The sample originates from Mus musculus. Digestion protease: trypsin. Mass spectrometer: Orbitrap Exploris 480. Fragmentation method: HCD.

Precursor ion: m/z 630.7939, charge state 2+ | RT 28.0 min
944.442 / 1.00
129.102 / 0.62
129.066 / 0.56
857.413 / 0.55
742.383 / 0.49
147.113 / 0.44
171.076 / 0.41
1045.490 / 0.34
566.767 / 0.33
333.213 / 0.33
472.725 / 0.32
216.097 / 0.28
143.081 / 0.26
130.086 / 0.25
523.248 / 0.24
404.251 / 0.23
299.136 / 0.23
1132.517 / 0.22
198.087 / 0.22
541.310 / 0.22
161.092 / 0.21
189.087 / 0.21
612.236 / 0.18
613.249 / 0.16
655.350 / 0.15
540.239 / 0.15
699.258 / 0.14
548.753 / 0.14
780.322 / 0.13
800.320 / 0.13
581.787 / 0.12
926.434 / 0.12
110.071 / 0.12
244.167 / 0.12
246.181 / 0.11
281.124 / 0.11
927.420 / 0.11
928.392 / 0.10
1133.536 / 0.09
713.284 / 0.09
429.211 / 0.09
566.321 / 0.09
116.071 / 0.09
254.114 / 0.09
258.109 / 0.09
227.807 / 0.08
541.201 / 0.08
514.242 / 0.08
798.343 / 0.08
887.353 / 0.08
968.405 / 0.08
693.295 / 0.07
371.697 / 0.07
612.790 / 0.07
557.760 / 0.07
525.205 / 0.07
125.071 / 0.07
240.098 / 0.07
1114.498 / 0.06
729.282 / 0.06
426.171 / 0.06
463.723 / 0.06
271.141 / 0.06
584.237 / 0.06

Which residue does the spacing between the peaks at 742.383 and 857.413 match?
The step is 115.030; aspartate (D) has residue mass 115.027 and matches it.

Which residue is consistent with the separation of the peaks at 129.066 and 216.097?
The step is 87.031; serine (S) has residue mass 87.032 and matches it.

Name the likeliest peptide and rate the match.
GASTSDSNHASVK
Match confidence: 0.99

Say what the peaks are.
- imm H, 110.071
- b2+, 129.066
- y1-H2O+, 129.102
- y1-NH3+, 130.086
- y1+, 147.113
- internal ST-CO, 161.092
- internal ST-H2O, 171.076
- internal ST, 189.087
- b3-H2O+, 198.087
- b3+, 216.097
- y2+, 246.181
- b4-H2O+, 299.136
- y3+, 333.213
- y7++, 371.697
- y4+, 404.251
- y8++, 429.211
- y9-H2O++, 463.723
- y9++, 472.725
- y10-H2O++, 514.242
- y10++, 523.248
- y5+, 541.310
- y11-H2O++, 557.760
- y11++, 566.767
- y6+, 655.350
- y7+, 742.383
- y8+, 857.413
- y9-H2O+, 926.434
- y9-NH3+, 927.420
- y9+, 944.442
- y10+, 1045.490
- y11+, 1132.517

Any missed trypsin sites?
None present.

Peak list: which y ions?
y1, y2, y3, y4, y5, y6, y7, y8, y9, y10 and y11.

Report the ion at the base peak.
m/z 944.442 represents y9+, namely the last 9 residues (SDSNHASVK), charge 1+.